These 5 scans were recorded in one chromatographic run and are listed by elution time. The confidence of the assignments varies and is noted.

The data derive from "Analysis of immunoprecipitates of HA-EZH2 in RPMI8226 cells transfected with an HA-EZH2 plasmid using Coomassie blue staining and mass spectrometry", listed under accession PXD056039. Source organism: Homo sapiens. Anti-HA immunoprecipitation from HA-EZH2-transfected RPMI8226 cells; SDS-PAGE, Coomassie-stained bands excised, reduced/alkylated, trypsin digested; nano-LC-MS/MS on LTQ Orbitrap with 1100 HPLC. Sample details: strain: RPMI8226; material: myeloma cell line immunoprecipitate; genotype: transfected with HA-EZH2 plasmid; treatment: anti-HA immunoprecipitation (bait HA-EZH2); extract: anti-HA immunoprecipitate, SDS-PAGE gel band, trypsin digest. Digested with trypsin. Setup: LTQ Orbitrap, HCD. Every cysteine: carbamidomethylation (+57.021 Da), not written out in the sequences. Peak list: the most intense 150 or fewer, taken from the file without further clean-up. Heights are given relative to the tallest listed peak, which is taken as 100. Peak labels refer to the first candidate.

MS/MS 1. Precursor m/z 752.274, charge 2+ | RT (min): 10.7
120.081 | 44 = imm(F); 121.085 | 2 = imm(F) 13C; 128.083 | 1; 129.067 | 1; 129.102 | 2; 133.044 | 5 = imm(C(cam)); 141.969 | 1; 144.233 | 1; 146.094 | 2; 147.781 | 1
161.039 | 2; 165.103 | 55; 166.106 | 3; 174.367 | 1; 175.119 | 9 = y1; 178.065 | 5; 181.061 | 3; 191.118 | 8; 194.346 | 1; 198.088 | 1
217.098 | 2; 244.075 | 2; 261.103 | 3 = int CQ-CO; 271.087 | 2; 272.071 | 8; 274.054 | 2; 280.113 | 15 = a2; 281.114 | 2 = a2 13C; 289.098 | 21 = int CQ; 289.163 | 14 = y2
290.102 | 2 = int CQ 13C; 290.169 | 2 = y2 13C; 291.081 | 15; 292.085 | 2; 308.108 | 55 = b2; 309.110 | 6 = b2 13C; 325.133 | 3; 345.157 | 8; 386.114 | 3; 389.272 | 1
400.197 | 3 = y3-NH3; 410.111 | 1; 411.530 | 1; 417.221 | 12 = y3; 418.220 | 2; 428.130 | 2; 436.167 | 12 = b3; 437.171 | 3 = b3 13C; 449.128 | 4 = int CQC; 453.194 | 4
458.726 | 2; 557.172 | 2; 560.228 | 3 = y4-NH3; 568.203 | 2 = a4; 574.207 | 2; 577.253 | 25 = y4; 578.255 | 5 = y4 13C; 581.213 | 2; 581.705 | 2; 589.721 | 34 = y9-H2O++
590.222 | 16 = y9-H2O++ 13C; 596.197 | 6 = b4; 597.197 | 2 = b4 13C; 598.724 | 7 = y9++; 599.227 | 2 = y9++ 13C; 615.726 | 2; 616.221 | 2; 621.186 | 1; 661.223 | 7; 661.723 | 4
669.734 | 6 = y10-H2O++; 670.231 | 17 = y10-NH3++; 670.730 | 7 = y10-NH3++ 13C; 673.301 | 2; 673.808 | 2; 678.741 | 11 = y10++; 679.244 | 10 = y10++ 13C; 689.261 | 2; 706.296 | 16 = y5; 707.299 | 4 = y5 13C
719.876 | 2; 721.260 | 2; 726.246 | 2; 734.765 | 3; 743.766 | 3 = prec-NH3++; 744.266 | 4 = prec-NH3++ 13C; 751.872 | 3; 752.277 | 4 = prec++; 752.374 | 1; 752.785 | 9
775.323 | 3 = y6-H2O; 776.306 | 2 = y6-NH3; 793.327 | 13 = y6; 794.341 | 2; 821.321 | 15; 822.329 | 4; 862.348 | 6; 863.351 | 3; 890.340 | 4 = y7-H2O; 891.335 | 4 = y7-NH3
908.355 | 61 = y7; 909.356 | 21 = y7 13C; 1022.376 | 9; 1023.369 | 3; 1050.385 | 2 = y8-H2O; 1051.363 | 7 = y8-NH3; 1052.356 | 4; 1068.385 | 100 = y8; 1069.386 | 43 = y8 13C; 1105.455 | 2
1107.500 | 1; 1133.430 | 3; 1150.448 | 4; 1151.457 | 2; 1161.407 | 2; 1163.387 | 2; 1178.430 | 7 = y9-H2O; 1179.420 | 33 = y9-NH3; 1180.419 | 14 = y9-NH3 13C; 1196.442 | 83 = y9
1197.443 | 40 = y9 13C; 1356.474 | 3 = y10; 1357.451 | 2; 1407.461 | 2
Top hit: FCQCS[Formyl]SECQNR (favoured, 80%) or FCQCSS[Formyl]ECQNR (outside chance, 5%)

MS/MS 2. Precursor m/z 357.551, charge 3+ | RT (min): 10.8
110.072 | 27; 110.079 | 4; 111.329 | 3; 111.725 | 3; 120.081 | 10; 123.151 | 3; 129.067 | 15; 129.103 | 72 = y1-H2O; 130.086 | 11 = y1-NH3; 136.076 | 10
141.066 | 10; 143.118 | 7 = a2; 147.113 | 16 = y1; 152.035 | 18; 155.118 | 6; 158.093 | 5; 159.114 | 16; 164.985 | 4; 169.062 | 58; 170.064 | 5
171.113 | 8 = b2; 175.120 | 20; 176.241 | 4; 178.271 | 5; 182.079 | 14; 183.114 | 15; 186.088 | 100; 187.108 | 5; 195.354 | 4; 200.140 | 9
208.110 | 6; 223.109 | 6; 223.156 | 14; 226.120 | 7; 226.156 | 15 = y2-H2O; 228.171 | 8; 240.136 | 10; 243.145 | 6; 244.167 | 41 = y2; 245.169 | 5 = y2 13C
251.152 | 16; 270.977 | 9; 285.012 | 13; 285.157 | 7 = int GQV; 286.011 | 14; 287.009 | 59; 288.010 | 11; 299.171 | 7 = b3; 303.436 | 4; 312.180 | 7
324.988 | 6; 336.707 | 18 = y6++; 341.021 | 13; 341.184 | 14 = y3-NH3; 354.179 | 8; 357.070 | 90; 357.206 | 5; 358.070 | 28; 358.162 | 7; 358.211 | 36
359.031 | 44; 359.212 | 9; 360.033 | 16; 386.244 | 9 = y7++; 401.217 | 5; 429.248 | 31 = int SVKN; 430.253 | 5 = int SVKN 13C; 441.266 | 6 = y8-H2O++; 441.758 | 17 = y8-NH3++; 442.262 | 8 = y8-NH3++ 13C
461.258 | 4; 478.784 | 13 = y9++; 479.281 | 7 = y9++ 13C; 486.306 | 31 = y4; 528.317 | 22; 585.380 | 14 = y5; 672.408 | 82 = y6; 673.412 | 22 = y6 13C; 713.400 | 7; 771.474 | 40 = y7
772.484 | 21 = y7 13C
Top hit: LGQVSVKNPK at M+1 (secure, 99%)
Matched intensity: 38% | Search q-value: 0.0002

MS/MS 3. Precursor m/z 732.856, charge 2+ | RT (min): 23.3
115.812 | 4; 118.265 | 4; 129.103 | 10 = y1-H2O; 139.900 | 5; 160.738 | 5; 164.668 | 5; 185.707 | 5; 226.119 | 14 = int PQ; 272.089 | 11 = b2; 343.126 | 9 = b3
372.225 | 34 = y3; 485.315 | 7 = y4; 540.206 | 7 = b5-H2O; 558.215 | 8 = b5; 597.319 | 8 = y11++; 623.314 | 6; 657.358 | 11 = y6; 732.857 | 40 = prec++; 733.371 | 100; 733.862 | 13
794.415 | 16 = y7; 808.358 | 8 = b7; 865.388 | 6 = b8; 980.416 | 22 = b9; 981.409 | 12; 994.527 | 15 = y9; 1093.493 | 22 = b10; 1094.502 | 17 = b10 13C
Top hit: [Formyl]-QDAQSLHGDIPQK (probable, 90%)
Matched intensity: 62% | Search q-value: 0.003

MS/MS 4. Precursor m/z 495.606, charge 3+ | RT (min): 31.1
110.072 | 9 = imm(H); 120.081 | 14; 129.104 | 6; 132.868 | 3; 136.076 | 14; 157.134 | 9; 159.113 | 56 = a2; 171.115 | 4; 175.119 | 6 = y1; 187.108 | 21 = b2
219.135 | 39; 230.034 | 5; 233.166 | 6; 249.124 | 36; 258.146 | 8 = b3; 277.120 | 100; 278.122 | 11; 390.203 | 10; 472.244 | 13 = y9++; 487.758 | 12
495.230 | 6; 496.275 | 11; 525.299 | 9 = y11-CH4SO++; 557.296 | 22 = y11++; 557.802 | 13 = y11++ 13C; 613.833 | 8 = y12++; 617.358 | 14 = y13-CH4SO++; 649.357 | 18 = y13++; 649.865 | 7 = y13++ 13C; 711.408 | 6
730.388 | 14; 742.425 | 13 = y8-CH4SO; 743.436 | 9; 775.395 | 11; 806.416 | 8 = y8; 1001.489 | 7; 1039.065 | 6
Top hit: SVAIIGHSM[Oxidation]GGLVAR at M+1 (probable, 85%) or something unlisted (outside chance, 15%)
Matched intensity: 40% | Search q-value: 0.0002

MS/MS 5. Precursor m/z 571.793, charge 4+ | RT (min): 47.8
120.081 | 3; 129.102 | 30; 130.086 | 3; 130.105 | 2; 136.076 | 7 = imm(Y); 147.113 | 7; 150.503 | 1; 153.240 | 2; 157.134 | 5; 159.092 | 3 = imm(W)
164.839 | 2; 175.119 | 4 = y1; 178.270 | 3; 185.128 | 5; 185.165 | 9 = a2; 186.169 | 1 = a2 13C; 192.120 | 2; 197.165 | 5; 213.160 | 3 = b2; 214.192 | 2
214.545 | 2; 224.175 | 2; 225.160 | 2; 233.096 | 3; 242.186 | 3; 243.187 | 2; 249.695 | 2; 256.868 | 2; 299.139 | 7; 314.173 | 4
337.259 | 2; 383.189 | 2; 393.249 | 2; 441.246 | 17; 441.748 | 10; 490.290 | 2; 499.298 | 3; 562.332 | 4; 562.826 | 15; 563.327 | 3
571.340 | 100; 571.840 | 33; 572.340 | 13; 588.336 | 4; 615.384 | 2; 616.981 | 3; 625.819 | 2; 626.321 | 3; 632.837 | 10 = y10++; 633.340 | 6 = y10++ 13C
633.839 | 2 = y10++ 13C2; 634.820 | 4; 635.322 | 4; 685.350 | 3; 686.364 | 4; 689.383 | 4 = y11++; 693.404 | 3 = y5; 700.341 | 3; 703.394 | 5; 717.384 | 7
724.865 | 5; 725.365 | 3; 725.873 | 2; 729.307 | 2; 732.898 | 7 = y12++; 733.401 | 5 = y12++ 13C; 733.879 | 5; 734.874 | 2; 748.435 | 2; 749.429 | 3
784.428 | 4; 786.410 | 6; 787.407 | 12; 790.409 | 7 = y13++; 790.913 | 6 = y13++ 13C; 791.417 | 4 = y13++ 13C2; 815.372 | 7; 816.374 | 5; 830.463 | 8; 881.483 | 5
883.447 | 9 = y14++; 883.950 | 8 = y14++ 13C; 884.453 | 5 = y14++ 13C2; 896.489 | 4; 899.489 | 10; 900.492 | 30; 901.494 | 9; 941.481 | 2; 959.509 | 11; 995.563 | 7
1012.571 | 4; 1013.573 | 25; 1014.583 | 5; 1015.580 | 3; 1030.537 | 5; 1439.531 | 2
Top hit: IVASM[Oxidation]WDSLGEEQKQVYKR at M+1 (probable, 90%)
Matched intensity: 16% | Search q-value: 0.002